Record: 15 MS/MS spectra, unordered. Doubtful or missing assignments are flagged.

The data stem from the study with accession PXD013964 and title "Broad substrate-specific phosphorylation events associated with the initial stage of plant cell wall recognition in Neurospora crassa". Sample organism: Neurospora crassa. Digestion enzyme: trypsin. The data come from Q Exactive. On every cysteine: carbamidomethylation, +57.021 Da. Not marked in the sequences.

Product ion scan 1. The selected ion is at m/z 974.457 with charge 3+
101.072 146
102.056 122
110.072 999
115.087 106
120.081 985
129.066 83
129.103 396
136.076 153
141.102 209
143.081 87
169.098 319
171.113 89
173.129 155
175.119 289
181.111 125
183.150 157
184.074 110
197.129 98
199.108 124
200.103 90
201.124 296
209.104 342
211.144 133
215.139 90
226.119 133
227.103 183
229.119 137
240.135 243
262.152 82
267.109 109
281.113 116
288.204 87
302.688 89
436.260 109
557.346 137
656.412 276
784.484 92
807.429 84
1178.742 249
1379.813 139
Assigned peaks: 175.119 y1 +R, 656.412 y6, 1178.742 y11, 1379.813 y13 +NS, 209.104 b2 +HA, 181.111 a2, 101.072 Imm-Q, 102.056 Imm-E, 110.072 Imm-H
Call: HADDS(ph)EDELAIHENSPALLQPLLTGR
Certainty: low, 50%
Close rivals: HADDSEDELAIHENS(ph)PALLQPLLTGR (very low, 10%)

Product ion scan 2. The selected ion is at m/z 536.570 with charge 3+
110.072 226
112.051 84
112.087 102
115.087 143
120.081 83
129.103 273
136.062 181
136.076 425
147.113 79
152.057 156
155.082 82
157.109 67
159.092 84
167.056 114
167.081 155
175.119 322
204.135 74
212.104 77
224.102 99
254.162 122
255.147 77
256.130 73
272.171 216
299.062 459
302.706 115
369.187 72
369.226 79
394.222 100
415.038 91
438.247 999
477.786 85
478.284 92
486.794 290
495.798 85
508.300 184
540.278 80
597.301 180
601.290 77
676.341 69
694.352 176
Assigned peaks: 147.113 y1 +K, 204.135 y2 +G, 601.290 y11(2+), 129.103 y1-H2O, 212.104 b3-H3PO4, 115.087 a2, 112.087 Imm-R-NH3, 159.092 Imm-W
Call: AAS(ph)PGDANRPSNWGK
Certainty: fairly high, 90%

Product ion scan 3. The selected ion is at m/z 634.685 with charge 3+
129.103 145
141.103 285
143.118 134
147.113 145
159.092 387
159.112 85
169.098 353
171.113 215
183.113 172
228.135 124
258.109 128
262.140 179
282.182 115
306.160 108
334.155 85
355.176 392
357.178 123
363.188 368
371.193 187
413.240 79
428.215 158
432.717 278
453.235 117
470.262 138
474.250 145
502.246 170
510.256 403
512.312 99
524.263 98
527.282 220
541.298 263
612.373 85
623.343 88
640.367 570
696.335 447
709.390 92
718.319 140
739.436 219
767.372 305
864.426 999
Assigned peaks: 147.113 y1 +K, 262.140 y2 +D, 363.188 y3 +T, 510.256 y4 +F, 696.335 y5 +W, 767.372 y6 +A, 864.426 y7 +P, 432.717 y7(2+), 171.113 b2 +VA, 527.282 b5 +VQE, 640.367 b6 +L, 739.436 b7 +V, 129.103 y1-H2O, 623.343 b6-NH3, 143.118 a2, 612.373 a6, 141.103 internal PA-CO, 169.098 internal PA, 228.135 internal VQ, 258.109 internal QE, 306.160 internal WF-CO, 334.155 internal WF, 355.176 internal PAW, 357.178 internal VQE, 371.193 internal QEL, 428.215 internal AVQE, 470.262 internal VQEL, 502.246 internal PAWF, 718.319 internal PAWFTD, 159.092 Imm-W
Call: VAVQELVLSVPAWFTDK
Certainty: high, 99%

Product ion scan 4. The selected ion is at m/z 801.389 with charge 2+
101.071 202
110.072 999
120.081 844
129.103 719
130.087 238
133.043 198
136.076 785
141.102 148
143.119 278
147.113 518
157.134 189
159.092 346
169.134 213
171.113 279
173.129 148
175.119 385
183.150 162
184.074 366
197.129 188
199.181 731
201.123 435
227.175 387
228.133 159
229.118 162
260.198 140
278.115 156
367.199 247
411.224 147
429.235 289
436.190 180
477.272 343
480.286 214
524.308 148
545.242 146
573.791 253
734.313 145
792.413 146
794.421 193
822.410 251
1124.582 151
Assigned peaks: 147.113 y1 +K, 367.199 y3 +GY, 480.286 y4 +L, 794.421 y6 +WQ, 171.113 b2 +IG, 129.103 y1-H2O, 130.087 y1-NH3, 143.119 a2, 228.133 internal GIG, 101.071 Imm-Q, 120.081 Imm-F, 133.043 Imm-C(cam), 136.076 Imm-Y, 159.092 Imm-W
Call: IGIGCCFWQLGYK
Certainty: fairly high, 90%

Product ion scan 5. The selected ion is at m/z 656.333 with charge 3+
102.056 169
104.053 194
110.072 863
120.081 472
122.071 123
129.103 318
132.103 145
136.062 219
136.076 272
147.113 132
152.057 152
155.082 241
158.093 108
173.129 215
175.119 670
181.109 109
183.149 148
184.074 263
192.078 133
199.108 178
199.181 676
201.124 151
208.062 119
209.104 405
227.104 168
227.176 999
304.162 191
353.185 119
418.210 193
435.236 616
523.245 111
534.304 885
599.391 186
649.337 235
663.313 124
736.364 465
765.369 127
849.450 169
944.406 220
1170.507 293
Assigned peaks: 175.119 y1 +R, 435.236 y3 +PY, 534.304 y4 +V, 649.337 y5 +D, 736.364 y6 +S, 849.450 y7 +L, 227.176 b2 +LL, 158.093 y1-NH3, 418.210 y3-NH3, 199.181 a2, 173.129 internal LS-CO, 201.124 internal LS, 353.185 internal PPSA, 136.076 Imm-Y
Call: LLLPPSASTS(ph)ALSDVPYR
Certainty: very low, 30%
Close rivals: LLLPPSAS(ph)TSALSDVPYR (very low, 30%); LLLPPSAST(ph)SALSDVPYR (very low, 15%); LLLPPS(ph)ASTSALSDVPYR (very low, 15%)

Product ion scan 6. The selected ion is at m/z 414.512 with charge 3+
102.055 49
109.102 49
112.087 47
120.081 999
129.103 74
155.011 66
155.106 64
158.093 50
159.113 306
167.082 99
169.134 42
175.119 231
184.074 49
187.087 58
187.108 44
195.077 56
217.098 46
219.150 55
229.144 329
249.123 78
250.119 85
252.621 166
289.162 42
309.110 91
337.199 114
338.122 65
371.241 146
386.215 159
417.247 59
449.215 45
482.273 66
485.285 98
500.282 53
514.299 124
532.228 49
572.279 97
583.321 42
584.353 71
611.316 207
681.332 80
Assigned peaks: 175.119 y1 +R, 289.162 y3 +GG, 386.215 y4 +P, 187.108 b2 +SV, 158.093 y1-NH3, 681.332 y7-H3PO4, 159.113 a2, 102.055 Imm-E, 112.087 Imm-R-NH3, 120.081 Imm-F
Call: SVFEES(ph)PPGGR
Certainty: high, 99%

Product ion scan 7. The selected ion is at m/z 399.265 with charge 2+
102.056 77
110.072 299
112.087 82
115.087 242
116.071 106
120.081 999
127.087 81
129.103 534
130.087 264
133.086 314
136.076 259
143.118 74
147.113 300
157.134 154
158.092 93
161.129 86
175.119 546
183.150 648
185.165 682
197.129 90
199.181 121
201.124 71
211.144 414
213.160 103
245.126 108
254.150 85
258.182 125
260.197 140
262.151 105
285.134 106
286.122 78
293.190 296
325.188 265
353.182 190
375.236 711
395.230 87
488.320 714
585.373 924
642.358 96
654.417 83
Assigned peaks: 175.119 y1 +R, 262.151 y2 +S, 375.236 y3 +L, 488.320 y4 +L, 585.373 y5 +P, 293.190 y5(2+), 213.160 b2 +LV, 158.092 y1-NH3, 245.126 y2-NH3, 185.165 a2, 112.087 Imm-R-NH3
Call: LVPLLSR
Certainty: high, 98%

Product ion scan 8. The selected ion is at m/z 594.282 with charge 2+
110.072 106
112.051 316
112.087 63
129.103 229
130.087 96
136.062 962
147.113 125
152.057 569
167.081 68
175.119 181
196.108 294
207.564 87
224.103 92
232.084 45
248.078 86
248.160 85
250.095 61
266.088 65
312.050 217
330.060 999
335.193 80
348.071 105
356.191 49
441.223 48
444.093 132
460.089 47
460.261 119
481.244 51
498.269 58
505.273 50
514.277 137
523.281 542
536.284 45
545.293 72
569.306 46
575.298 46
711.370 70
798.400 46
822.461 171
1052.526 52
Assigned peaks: 147.113 y1 +K, 248.160 y2 +T, 335.193 y3 +S, 569.306 y5 +PH, 822.461 y7 +PR, 460.261 y8(2+) +P, 129.103 y1-H2O, 130.087 y1-NH3, 545.293 prec-H3PO4(2+), 110.072 Imm-H, 112.087 Imm-R-NH3
Call: TS(ph)PPRPHSTK
Certainty: low, 50%
Close rivals: T(ph)SPPRPHSTK (very low, 35%)

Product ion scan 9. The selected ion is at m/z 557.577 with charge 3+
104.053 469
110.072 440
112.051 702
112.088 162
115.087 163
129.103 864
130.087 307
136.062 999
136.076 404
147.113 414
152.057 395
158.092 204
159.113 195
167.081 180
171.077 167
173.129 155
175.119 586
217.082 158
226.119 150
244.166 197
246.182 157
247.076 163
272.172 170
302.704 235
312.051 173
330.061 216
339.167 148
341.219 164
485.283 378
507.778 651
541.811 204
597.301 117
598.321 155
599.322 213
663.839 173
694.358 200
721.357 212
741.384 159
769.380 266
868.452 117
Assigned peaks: 175.119 y1 +R, 485.283 y5, 247.076 b2 +MD, 158.092 y1-NH3, 541.811 y11-H3PO4(2+), 599.322 y12-H3PO4(2+), 663.839 y13-H3PO4(2+), 721.357 y14-H3PO4(2+), 104.053 Imm-M, 112.088 Imm-R-NH3
Call: MDEDSTGRLT(ph)PVGGR
Certainty: low, 50%
Close rivals: MDEDS(ph)TGRLTPVGGR (very low, 35%); MDEDST(ph)GRLTPVGGR (very low, 5%)

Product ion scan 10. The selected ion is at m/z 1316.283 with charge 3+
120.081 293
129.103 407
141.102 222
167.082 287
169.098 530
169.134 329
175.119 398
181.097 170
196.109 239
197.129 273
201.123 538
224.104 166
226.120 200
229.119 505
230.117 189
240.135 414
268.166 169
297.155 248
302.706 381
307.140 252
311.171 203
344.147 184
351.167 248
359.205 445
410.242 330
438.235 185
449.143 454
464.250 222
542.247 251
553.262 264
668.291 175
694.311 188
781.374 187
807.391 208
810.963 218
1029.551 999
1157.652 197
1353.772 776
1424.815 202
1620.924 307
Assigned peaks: 175.119 y1 +R, 359.205 y3 +PS, 1029.551 y9, 1157.652 y10 +K, 1353.772 y12 +PV, 1424.815 y13 +A, 1620.924 y15 +PV, 810.963 y15(2+), 449.143 b4-H2O, 268.166 internal PVA, 311.171 internal NVP, 344.147 internal IDD, 542.247 internal PTIDD, 120.081 Imm-F
Call: TS(ph)PTIDDIVTQLEDEEEDDTPVAPVKPVFNNVPSR
Certainty: low, 50%
Close rivals: T(ph)SPTIDDIVTQLEDEEEDDTPVAPVKPVFNNVPSR (very low, 5%)

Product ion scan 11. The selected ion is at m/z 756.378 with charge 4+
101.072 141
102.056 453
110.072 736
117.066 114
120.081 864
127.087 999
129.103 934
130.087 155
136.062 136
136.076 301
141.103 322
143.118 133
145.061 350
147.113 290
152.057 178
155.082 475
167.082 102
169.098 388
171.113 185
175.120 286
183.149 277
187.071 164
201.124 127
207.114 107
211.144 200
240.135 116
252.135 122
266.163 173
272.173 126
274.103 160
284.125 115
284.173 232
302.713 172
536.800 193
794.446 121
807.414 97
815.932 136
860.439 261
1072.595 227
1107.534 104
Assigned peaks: 147.113 y1 +K, 284.173 y2 +H, 1072.595 y9, 536.800 y9(2+), 815.932 y15(2+), 145.061 b2 +SG, 274.103 b3 +E, 129.103 y1-H2O, 130.087 y1-NH3, 266.163 y2-H2O, 807.414 y15-NH3(2+), 794.446 b8-H2O, 117.066 a2, 284.125 internal GEP, 101.072 Imm-Q, 102.056 Imm-E, 110.072 Imm-H
Call: SGEPLTKVDS(ph)AVQGLEATSPPKESHIHK
Certainty: very low, 30%
Close rivals: SGEPLT(ph)KVDSAVQGLEATSPPKESHIHK (very low, 20%); SGEPLTKVDSAVQGLEATS(ph)PPKESHIHK (very low, 10%)

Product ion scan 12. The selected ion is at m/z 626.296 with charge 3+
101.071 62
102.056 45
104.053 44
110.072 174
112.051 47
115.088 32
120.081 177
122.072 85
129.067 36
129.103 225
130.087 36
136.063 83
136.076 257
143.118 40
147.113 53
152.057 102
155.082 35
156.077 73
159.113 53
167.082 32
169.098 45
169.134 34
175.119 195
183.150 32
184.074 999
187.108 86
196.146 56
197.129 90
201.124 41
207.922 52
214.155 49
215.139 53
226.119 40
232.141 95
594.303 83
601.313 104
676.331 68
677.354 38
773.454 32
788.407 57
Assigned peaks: 175.119 y1 +R, 788.407 y6, 676.331 y12-H3PO4(2+), 101.071 a1, 214.155 a2, 102.056 Imm-E, 110.072 Imm-H, 136.076 Imm-Y
Call: QLSVAS(ph)ATNHYAEIHR
Certainty: very low, 35%
Close rivals: QLSVASAT(ph)NHYAEIHR (very low, 20%)

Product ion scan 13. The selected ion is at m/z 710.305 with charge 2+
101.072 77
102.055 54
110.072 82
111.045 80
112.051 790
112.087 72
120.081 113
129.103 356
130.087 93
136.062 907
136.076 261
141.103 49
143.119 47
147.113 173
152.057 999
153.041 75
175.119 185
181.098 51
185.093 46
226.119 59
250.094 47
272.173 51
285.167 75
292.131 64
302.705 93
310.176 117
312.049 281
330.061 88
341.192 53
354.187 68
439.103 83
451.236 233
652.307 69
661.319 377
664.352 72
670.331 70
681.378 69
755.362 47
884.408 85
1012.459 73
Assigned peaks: 147.113 y1 +K, 310.176 y2 +Y, 285.167 b2 +RQ, 129.103 y1-H2O, 130.087 y1-NH3, 354.187 b3-H3PO4, 755.362 b6-H3PO4, 884.408 b7-H3PO4, 1012.459 b8-H3PO4, 661.319 prec-H3PO4(2+), 101.072 Imm-Q, 102.055 Imm-E, 112.087 Imm-R-NH3, 136.076 Imm-Y
Call: RQS(ph)WSQEQYK
Certainty: medium, 70%
Close rivals: RQSWS(ph)QEQYK (very low, 25%)

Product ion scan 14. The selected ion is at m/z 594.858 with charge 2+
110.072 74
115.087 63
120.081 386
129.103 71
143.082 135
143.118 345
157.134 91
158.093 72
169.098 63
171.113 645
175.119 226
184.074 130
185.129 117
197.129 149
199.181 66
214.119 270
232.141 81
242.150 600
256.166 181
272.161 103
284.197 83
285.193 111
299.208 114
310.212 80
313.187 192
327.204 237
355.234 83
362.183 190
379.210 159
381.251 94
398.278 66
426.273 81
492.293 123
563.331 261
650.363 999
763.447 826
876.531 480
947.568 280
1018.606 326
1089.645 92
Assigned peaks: 175.119 y1 +R, 232.141 y2 +G, 379.210 y3 +F, 492.293 y4 +I, 563.331 y5 +A, 650.363 y6 +S, 763.447 y7 +L, 876.531 y8 +L, 947.568 y9 +A, 1018.606 y10 +A, 1089.645 y11 +A, 171.113 b2 +VA, 242.150 b3 +A, 313.187 b4 +A, 426.273 b5 +L, 158.093 y1-NH3, 362.183 y3-NH3, 143.118 a2, 285.193 a4, 398.278 a5, 115.087 internal AA-CO, 143.082 internal AA, 157.134 internal AL-CO, 185.129 internal AL, 214.119 internal AAA, 256.166 internal AAL, 272.161 internal LSA, 327.204 internal AAAL, 120.081 Imm-F
Call: VAAALLSAIFGR
Certainty: high, 99%

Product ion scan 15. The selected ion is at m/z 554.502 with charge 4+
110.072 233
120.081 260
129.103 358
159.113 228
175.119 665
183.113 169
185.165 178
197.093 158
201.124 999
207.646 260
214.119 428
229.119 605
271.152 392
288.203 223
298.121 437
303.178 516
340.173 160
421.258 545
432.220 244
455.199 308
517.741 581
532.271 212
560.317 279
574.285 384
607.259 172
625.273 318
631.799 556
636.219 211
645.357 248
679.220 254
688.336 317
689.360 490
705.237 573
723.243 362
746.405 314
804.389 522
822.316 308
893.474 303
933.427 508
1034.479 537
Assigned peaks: 175.119 y1 +R, 303.178 y2 +Q, 432.220 y3 +E, 560.317 y4 +K, 689.360 y5 +E, 804.389 y6 +D, 933.427 y7 +E, 1034.479 y8 +T, 517.741 y8(2+), 574.285 y9(2+) +L, 631.799 y10(2+) +D, 688.336 y11(2+) +L, 271.152 b2 +RN, 340.173 b3-H3PO4, 455.199 b4-H3PO4, 636.219 b5-H2O, 723.243 b6-H2O, 822.316 b7-H2O, 201.124 internal LD-CO, 229.119 internal LD
Call: RNS(ph)DTSVLDLTEDEKEQR
Certainty: high, 98%